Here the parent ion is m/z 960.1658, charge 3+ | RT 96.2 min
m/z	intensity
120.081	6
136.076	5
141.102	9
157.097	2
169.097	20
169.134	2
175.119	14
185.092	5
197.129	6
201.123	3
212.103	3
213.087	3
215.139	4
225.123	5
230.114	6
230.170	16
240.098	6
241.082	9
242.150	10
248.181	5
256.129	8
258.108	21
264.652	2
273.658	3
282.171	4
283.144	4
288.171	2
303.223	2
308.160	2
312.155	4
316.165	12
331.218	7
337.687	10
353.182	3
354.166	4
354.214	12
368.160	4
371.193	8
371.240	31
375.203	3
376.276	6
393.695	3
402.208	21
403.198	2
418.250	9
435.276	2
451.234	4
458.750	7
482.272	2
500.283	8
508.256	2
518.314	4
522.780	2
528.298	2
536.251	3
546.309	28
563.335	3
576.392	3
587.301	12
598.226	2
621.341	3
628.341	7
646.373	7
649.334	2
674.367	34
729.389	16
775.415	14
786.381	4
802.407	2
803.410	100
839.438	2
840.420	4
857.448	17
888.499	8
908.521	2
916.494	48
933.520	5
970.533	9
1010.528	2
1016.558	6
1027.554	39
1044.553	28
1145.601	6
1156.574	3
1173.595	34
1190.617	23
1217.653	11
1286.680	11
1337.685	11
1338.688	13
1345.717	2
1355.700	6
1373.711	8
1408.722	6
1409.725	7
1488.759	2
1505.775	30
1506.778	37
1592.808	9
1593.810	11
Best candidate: (tmt)-TSQQELQELSPAFYGLQTQEPVR
Reliability: 0.99
Also possible: n/a
Mods: a TMT 6/10/11-plex tag on the N-terminus; Elemental formula: C124[13C]4H201N32[15N]O42; Precursor mass error: +1.5 ppm; Explained intensity: 86%; Backbone bonds with an ion: 21 of 22; Species: Drosophila melanogaster; Measured neutral mass: 2877.476 Da; Stretches of unproven order: P21-V22
Fragment assignments:
175.12	y1
371.24	y3
500.28	y4
628.34	y5
729.39	y6
857.45	y7
970.53	y8
1027.55	y9
1190.62	y10
1337.69	y11
1408.72	y12
1505.78	y13
1592.81	y14
331.22	b1
418.25	b2
546.31	b3
674.37	b4
803.41	b5
916.49	b6
1044.55	b7
1173.60	b8
1286.68	b9
1373.71	b10
354.21	y3-NH3
482.27	y4-H2O
839.44	y7-H2O
840.42	y7-NH3
1010.53	y9-NH3
587.30	y10-NH3++
1488.76	y13-NH3
528.30	b3-H2O
786.38	b5-NH3
1156.57	b8-NH3
1355.70	b10-H2O
303.22	a1
518.31	a3
646.37	a4
775.42	a5
888.50	a6
1016.56	a7
1145.60	a8
1345.72	a10
141.10	PA-CO internal
157.10	SP-CO internal
169.10	PA internal
169.13	PV-CO internal
185.09	SP internal
197.13	PV internal
201.12	LS internal
212.10	QT-H2O internal
230.11	QT internal
240.10	QE-H2O internal
242.15	LQ internal
256.13	SPA internal
258.11	QE internal
316.17	PAF internal
353.18	QEL-H2O internal
368.16	FYG internal
371.19	QEL internal
403.20	SPAF internal
536.25	PAFYG internal
649.33	PAFYGL internal
120.08	Imm-F
136.08	Imm-Y
230.17	tag ion
1338.69	y11 iso1
1409.73	y12 iso1
1506.78	y13 iso1
1593.81	y14 iso1

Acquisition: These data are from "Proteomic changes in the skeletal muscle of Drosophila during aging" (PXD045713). The sample is from Drosophila melanogaster. The study asks how the skeletal muscle proteome of Drosophila changes with age, as part of work on the ubiquitin-conjugating enzyme UBE2D/eff in proteostasis. Thoraces from young (1-week) and old (8-week) male w1118 flies (5 biological replicates each) were TMT-labelled, pooled and fractionated, so every run holds all samples. The digesting enzyme was trypsin. Tandem mass spectra were obtained on Orbitrap Fusion by means of HCD fragmentation.